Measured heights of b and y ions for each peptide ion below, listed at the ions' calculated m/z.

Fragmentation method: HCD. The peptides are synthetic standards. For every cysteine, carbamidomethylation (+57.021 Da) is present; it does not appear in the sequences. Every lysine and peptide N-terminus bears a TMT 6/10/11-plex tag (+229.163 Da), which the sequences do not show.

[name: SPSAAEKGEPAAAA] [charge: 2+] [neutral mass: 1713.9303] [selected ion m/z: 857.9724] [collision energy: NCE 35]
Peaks
161.092 / 3 y2
317.202 / 67 b1
400.219 / 15 y5
501.287 / 4 b3
565.335 / 16 b7^2
572.324 / 10 b4
593.845 / 8 b8^2
643.361 / 8 b5
658.367 / 100 b9^2
699.875 / 4 y13^2
706.893 / 12 b10^2
742.411 / 54 b11^2
772.404 / 12 b6
777.930 / 73 b12^2
813.449 / 59 b13^2
943.541 / 9 y8
1072.584 / 5 y9
1129.662 / 4 b7
1143.621 / 5 y10
1186.683 / 5 b8
1315.726 / 12 b9
1398.743 / 25 y13

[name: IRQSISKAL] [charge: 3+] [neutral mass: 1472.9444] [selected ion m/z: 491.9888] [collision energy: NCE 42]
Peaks
132.102 / 23 y1
203.139 / 14 y2
250.181 / 42 b2^2
314.211 / 12 b3^2
343.254 / 29 b1
357.727 / 29 b4^2
414.269 / 8 b5^2
424.276 / 2 y6^2
457.785 / 15 b6^2
499.355 / 31 b2
560.397 / 33 y3
566.356 / 16 y8^2
627.414 / 5 b3
636.414 / 5 b7^2
647.429 / 100 y4
714.446 / 8 b4
760.513 / 12 y5
827.530 / 6 b5
847.545 / 13 y6
914.562 / 18 b6
975.604 / 7 y7

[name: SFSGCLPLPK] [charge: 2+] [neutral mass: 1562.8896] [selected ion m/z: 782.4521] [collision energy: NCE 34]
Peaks
317.202 / 15 b1
376.276 / 6 y1
464.271 / 9 b2
473.328 / 100 y2
551.303 / 7 b3
586.413 / 3 y3
608.324 / 5 b4
683.465 / 34 y4
768.355 / 23 b5
796.549 / 4 y5
881.439 / 23 b6
978.492 / 3 b7
1013.602 / 2 y7
1091.576 / 12 b8
1100.634 / 2 y8
1247.702 / 1 y9

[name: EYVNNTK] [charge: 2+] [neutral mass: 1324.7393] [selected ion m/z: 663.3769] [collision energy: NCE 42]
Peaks
359.213 / 100 b1
376.276 / 48 y1
477.323 / 31 y2
522.276 / 94 b2
591.366 / 28 y3
621.345 / 44 b3
705.409 / 46 y4
735.387 / 26 b4
804.478 / 19 y5
849.430 / 22 b5
950.478 / 11 b6
967.541 / 24 y6

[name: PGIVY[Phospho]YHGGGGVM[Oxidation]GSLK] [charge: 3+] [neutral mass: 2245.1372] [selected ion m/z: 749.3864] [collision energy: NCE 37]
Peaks
376.276 / 100 y1
384.244 / 16 b2
489.360 / 30 y2
497.328 / 38 b3
570.278 / 55 b7^2
576.392 / 25 y3
596.397 / 64 b4
598.789 / 54 b8^2
622.835 / 12 y11^2
627.299 / 46 b9^2
633.413 / 83 y4
655.810 / 33 b10^2
684.321 / 77 b11^2
704.366 / 4 y12^2
733.855 / 31 b12^2
780.449 / 21 y5
807.373 / 5 b13^2
839.427 / 62 b5
936.539 / 4 y7
1002.490 / 62 b6
1050.582 / 7 y9
1107.603 / 12 y10
1139.549 / 8 b7

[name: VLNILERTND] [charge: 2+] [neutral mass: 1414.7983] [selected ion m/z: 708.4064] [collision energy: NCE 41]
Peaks
248.088 / 5 y2
329.239 / 54 b1
349.135 / 3 y3
442.323 / 30 b2
505.237 / 26 y4
534.342 / 11 b7^2
556.366 / 100 b3
584.866 / 4 b8^2
634.279 / 8 y5
641.888 / 9 b9^2
669.450 / 72 b4
747.363 / 13 y6
782.534 / 32 b5
860.447 / 9 y7
911.576 / 22 b6
974.490 / 21 y8
1087.574 / 41 y9